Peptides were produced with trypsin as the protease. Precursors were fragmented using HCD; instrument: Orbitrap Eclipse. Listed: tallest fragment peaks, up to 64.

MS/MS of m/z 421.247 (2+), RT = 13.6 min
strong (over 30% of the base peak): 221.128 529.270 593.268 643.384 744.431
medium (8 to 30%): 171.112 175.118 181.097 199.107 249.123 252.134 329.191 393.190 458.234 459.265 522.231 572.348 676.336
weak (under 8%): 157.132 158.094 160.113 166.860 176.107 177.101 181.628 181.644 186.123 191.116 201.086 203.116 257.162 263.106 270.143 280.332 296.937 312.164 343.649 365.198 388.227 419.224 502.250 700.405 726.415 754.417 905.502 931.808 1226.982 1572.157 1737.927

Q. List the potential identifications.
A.
1) PTALANVR (confident, 99%)

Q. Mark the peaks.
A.
171.112 → a_2
175.118 → y_1
181.097 → b_2-H2O
199.107 → b_2
252.134 → b_3-H2O
257.162 → y_2-NH3
270.143 → b_3
388.227 → y_3
459.265 → y_4
572.348 → y_5
643.384 → y_6
726.415 → y_7-H2O
744.431 → y_7

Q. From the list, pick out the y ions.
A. y1, y3, y4, y5, y6 and y7.